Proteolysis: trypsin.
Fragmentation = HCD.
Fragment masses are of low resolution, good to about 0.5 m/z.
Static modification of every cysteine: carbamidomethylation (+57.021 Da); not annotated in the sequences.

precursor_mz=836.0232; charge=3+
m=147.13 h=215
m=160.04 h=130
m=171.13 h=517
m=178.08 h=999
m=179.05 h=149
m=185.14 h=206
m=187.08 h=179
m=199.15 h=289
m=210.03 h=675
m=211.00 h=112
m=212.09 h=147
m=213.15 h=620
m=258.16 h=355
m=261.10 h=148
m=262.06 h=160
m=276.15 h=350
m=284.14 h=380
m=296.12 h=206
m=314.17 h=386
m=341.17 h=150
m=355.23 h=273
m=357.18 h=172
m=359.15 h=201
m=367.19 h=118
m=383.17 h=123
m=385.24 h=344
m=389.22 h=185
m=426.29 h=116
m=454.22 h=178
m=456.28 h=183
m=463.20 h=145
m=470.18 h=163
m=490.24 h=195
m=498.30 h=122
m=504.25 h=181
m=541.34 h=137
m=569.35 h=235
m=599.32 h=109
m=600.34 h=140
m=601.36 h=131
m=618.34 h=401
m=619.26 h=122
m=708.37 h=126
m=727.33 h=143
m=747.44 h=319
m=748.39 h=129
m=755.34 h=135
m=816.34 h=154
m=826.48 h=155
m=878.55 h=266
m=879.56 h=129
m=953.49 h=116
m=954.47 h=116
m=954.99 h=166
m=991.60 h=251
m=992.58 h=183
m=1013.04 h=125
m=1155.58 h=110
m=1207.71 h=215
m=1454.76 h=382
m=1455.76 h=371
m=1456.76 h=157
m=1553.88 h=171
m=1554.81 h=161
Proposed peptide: TPDAVDGCHVSCSELMENDIEK
Probability: 99%
Next best: none found
PTMs: only the fixed ones; Formula: C100H160N28O41S3; Monoisotopic mass: 2505.0458 Da; Matched intensity: 50%; Bond coverage: 16 of 21; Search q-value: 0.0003; Measured neutral mass: 2505.048 Da; Residues the ladder does not order: T1-P2, V5-D6, G7-C8, S11-C12, S13-E14
Interpreted peaks: {"y1": 147.13, "a2": 171.13, "b2": 199.15, "y2-H2O": 258.16, "y2": 276.15, "b3-H2O": 296.12, "b3": 314.17, "b4-H2O": 367.19, "b4": 385.24, "y3": 389.22, "a5": 456.28, "y4": 504.25, "b6": 599.32, "y5-H2O": 600.34, "y5": 618.34, "y5 13C": 619.26, "y18+++": 708.37, "y6": 747.44, "y6 13C": 748.39, "b8": 816.34, "y7": 878.55, "y7 13C": 879.56, "b9": 953.49, "y16++": 954.47, "y8": 991.60, "y8 13C": 992.58, "y10": 1207.71, "y12": 1454.76, "y12 13C": 1455.76, "y13": 1553.88, "y13 13C": 1554.81}